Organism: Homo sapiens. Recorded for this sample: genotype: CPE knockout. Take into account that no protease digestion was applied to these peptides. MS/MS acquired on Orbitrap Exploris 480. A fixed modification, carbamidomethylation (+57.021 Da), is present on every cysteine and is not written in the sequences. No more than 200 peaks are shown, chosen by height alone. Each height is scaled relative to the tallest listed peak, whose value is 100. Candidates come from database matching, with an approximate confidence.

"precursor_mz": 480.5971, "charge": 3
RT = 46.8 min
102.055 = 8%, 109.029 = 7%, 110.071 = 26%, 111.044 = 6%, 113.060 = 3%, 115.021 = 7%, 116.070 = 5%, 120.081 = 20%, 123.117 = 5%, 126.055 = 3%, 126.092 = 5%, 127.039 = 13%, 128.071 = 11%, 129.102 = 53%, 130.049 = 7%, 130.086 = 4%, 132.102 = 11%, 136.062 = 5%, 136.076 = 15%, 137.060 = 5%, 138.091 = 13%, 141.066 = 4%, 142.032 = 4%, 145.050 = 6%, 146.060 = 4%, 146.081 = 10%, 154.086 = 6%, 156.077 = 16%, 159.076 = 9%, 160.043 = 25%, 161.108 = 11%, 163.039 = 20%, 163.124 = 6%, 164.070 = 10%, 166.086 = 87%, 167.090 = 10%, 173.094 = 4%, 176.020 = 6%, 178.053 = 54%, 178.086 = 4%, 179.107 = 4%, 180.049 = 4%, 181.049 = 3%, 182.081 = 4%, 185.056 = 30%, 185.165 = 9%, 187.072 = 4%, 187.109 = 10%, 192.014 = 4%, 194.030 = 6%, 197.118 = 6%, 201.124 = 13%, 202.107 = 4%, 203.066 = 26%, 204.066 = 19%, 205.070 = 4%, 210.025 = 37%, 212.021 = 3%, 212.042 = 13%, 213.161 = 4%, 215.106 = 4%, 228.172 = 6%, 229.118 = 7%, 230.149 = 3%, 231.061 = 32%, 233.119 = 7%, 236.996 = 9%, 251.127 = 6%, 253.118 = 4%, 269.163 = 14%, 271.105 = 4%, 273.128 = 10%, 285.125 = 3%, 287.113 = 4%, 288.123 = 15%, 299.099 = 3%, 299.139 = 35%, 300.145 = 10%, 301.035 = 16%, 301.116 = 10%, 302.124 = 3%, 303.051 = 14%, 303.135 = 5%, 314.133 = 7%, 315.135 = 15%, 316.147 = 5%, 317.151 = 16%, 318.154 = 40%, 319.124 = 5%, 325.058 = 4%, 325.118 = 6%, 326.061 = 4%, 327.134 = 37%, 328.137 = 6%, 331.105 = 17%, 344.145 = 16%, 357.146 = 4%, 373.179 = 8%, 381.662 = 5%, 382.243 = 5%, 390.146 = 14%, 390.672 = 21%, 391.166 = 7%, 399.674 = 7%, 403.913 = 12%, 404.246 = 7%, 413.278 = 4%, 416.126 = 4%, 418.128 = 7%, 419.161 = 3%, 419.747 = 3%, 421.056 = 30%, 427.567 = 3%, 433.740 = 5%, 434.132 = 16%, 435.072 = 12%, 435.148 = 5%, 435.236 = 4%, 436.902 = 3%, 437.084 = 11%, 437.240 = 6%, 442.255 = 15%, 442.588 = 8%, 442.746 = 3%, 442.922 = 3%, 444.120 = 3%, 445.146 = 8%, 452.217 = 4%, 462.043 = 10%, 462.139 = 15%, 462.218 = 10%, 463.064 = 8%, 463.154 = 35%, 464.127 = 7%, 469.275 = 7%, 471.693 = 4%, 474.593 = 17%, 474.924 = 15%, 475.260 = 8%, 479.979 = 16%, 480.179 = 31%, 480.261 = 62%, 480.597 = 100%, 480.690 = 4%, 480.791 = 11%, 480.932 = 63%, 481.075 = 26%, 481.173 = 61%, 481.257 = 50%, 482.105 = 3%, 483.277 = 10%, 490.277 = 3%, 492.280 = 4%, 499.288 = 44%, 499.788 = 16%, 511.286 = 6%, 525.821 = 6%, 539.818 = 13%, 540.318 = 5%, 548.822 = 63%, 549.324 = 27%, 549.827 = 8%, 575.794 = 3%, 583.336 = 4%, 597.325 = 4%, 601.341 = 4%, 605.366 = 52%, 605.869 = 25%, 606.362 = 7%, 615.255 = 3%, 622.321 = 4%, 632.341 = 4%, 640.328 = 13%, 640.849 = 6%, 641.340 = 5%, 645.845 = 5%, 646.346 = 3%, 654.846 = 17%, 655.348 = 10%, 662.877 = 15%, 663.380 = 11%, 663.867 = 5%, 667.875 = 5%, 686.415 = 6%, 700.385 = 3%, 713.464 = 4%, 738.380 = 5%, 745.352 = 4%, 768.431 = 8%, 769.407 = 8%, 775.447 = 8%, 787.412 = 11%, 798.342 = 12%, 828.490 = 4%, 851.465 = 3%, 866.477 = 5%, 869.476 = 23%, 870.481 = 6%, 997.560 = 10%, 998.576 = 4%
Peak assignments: y1 +L at 132.102, y2 +H at 269.163, y3 +L at 382.243, y4 +E at 511.286, y5 +E at 640.328, y6 +K at 768.431, y7 +T at 869.476, y7 2+ at 435.236, y8 +K at 997.560, y8 2+ at 499.288, y9 2+ +V at 548.822, y10 2+ +L at 605.366, y10 3+ at 403.913, y11 2+ +D at 662.877, y11 3+ at 442.255, b2 +DD at 231.061, b3 +L at 344.145, b11 2+ at 654.846, y5-H2O at 622.321, y7-H2O at 851.465, y8-H2O 2+ at 490.277, y9-H2O 2+ at 539.818, b11-H2O 2+ at 645.845, a2 at 203.066, a3 at 316.147, parent-H2O 3+ at 474.593, parent 3+ at 480.597, imm(E) at 102.055, imm(H) at 110.071, y10 3+ iso1 at 404.246, y11 3+ iso1 at 442.588, y11 3+ iso2 at 442.922, parent-H2O 3+ iso1 at 474.924, parent-H2O 3+ iso2 at 475.260, parent 3+ iso1 at 480.932, y8 2+ iso1 at 499.788, y9-H2O 2+ iso1 at 540.318, y9 2+ iso1 at 549.324, y9 2+ iso2 at 549.827, y10 2+ iso1 at 605.869, b11-H2O 2+ iso1 at 646.346, b11 2+ iso1 at 655.348, y11 2+ iso1 at 663.380, y7 iso1 at 870.481
Likeliest peptide: DDLVKTKEELHL
Posterior probability: 0.99
Modified residues: none | Calculated mass: 1438.7668 Da | Precursor error: +1.9 ppm | Matched intensity: 32% | Backbone bonds with an ion: 11 of 11 | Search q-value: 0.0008 | Protein: Ezrin (EZR, P15311) | Location: 454-465 | Species: Homo sapiens | Precursor neutral mass: 1438.769 Da | Order taken from the database: none